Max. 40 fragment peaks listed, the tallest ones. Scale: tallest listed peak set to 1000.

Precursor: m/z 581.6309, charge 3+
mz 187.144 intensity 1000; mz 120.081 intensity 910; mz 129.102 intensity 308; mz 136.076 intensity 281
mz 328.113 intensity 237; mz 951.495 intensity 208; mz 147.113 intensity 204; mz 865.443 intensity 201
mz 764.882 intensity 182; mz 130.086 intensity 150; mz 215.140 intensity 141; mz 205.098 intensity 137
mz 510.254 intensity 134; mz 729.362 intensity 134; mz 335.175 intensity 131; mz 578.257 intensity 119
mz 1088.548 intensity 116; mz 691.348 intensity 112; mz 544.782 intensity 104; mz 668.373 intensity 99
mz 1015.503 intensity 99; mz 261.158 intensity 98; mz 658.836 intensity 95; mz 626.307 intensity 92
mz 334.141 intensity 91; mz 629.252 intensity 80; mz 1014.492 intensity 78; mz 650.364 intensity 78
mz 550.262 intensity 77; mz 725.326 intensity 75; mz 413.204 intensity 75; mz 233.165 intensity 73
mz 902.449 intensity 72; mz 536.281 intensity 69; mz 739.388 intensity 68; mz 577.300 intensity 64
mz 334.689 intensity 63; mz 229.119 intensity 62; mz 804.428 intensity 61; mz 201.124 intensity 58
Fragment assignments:
147.11	y1+ +K
335.18	y3+ +GM
577.30	y5+ +LE
691.35	y6+ +N
804.43	y7+ +L
951.50	y8+ +F
1088.55	y9+ +H
544.78	y9++
658.84	y11++ +DL
764.88	y13++ +PD
510.25	y13+++
215.14	b2+ +TL
129.10	y1-H2O+
130.09	y1-NH3+
187.14	a2+
201.12	internal DL-CO
229.12	internal DL
233.17	internal FL-CO
261.16	internal FL
328.11	internal PDD
578.26	internal PDDLH
725.33	internal PDDLHF
120.08	imm F
First choice: TLPDDLHFLNLEGMK - 99%
Molecular formula: C78H123N19O24S; Calculated monoisotopic mass: 1741.8709 Da; Precursor mass error: -0.0 ppm; Share of listed intensity explained: 72%; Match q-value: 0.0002; Source protein: 5'-3' DNA helicase ZGRF1 (ZGRF1, Q86YA3); Location: 1031-1045; Taxon: Homo sapiens; Stretches of unproven order: T1-L2, P3-D4, D5-L6, L11-E12, G13-M14

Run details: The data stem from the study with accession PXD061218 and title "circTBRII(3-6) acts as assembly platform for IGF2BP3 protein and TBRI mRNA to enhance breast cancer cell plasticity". Material from Homo sapiens was analysed. The sample: strain: MDA-MB-231; material: cell lysate; extract: RNA pull-down with biotinylated antisense probe, on-bead tryptic digest. Peptides were generated by digestion with trypsin. Instrument = Orbitrap Exploris 480; fragmentation = HCD.